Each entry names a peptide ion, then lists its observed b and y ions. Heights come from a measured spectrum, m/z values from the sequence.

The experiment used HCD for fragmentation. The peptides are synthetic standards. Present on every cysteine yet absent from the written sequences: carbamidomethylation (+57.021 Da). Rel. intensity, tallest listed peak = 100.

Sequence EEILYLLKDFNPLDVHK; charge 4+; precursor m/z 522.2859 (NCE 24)
147.11:2.2 y1
259.09:5.2 b2
284.17:2.3 y2
354.71:21.7 y6++
372.18:1.4 b3
383.24:4.3 y3
404.88:1.2 y10+++
411.73:1.2 y7++
442.58:4.6 y11+++
480.27:47.0 y12+++
485.26:3.3 b4
485.26:3.3 y8++
498.27:31.2 y4
534.63:94.9 y13+++
542.77:2.7 y9++
559.31:0.6 b9++
572.32:100.0 y14+++
606.82:6.7 y10++
610.02:46.4 y15+++
611.35:3.8 y5
632.84:0.9 b10++
647.34:1.8 b16+++
648.32:1.5 b5
653.03:0.9 y16+++
663.36:15.7 y11++
689.87:6.6 b11++
708.40:13.5 y6
719.91:29.5 y12++
738.39:0.6 b12++
761.41:0.6 b6
801.44:26.2 y13++
822.45:0.7 y7
857.98:3.4 y14++
1117.61:0.9 b9
1264.68:0.6 b10

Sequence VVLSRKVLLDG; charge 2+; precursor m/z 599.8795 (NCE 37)
191.07:18.0 y2
199.14:62.2 b2
304.15:8.3 y3
312.23:4.1 b3
399.26:2.4 b4
448.31:8.8 b8++
500.81:8.9 y9++
550.35:12.2 y10++
555.36:5.9 b5
562.36:5.8 b10++
644.40:3.5 y6
683.46:32.5 b6
782.52:35.8 b7
800.50:3.4 y7
887.53:31.5 y8
895.61:30.1 b8
1000.61:100.0 y9
1008.69:6.2 b9
1099.68:19.5 y10

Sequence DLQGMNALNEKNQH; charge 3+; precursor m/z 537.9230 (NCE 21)
156.08:21.4 y1
229.12:31.5 b2
357.18:8.4 b3
414.20:2.6 b4
534.27:10.1 y9++
599.79:6.8 y10++
628.30:100.0 y11++
692.33:78.6 y12++

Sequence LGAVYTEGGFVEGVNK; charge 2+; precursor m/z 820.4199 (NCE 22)
147.11:7.5 y1
171.11:7.8 b2
242.15:43.8 b3
261.16:39.0 y2
341.22:54.5 b4
360.22:3.7 y3
417.25:31.0 y4
504.28:39.6 b5
546.29:28.6 y5
568.78:1.5 y11++
605.33:13.3 b6
645.36:16.8 y6
650.31:14.5 y12++
699.85:18.2 y13++
734.37:23.9 b7
735.37:12.4 y14++
763.88:4.8 y15++
791.39:7.9 b8
792.43:11.7 y7
848.41:4.6 b9
849.45:24.2 y8
906.47:73.1 y9
995.48:7.4 b10
1035.51:44.8 y10
1094.55:12.5 b11
1136.56:85.5 y11
1223.59:13.3 b12
1280.62:3.9 b13
1299.62:100.0 y12
1379.68:16.8 b14
1398.69:7.0 y13
1493.73:3.3 b15
1526.75:1.7 y15

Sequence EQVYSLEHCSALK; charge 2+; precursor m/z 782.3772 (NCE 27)
147.11:20.5 y1
258.11:80.5 b2
260.20:13.4 y2
331.23:5.0 y3
357.18:41.8 b3
358.18:2.2 y6++
418.27:8.5 y4
479.24:2.2 y8++
520.24:6.1 b4
522.76:10.6 y9++
578.30:21.3 y5
604.29:27.9 y10++
607.27:4.2 b5
652.78:1.8 b11++
653.83:52.0 y11++
715.36:38.9 y6
717.86:15.0 y12++
720.36:2.3 b6
844.40:41.4 y7
849.40:3.3 b7
957.48:28.2 y8
986.46:4.9 b8
1044.51:84.8 y9
1146.49:4.0 b9
1207.58:100.0 y10
1233.52:2.2 b10
1304.56:8.7 b11
1306.65:45.6 y11
1417.64:12.7 b12

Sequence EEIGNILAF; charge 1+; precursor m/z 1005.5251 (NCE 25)
166.09:0.6 y1
237.12:1.6 y2
259.09:5.9 b2
350.21:3.3 y3
372.18:10.5 b3
429.20:3.0 b4
463.29:2.5 y4
543.24:37.2 b5
577.33:4.3 y5
634.36:3.4 y6
656.33:100.0 b6
747.44:9.3 y7
769.41:37.6 b7
840.45:35.0 b8